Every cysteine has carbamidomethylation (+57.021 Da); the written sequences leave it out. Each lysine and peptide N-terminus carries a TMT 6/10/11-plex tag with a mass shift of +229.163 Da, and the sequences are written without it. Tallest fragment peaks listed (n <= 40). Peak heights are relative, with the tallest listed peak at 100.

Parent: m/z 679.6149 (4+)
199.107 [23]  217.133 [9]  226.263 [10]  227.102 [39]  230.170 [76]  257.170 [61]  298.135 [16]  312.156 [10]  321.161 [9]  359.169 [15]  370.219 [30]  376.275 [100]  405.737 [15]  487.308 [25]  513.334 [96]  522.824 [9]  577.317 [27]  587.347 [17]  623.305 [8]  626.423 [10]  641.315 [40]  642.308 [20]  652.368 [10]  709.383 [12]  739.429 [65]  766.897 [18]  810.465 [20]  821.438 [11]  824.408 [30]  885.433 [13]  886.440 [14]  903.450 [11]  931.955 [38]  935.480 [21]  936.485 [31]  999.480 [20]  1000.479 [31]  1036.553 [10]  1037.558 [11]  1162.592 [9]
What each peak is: 230.170 whole tag, 257.170 y2^2+, 376.275 y1, 487.308 b5^2+, 513.334 y2, 522.824 b6^2+, 587.347 b7^2+, 626.423 y3, 709.383 b9^2+, 766.897 b10^2+, 824.408 b11^2+, 903.450 b13^2+, 931.955 b14^2+
Matches:
#1 SAIKDAEEDDDTGGINLHK: 0.99
Chemical formula: C107[13C]12H194N27[15N]3O41
Monoisotopic mass: 2714.4331 Da
Mass error: -1.0 ppm
Intensity explained: 48%
Protein: Probable ATP-dependent RNA helicase DDX10 (DDX10, Q13206)
Species: Homo sapiens
Order not shown by the fragments: S1-D5, E8-D9, T12-G13, I15-N16

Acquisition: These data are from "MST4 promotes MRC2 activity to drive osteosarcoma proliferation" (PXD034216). The sample was taken from Homo sapiens. Sample details: strain: SaOS-2; material: osteosarcoma cells; tmt mix: MST4 overexpression and empty vector control, three replicates each. The protease here was trypsin. The mass spectrometer used was Orbitrap Fusion, with HCD as the fragmentation method.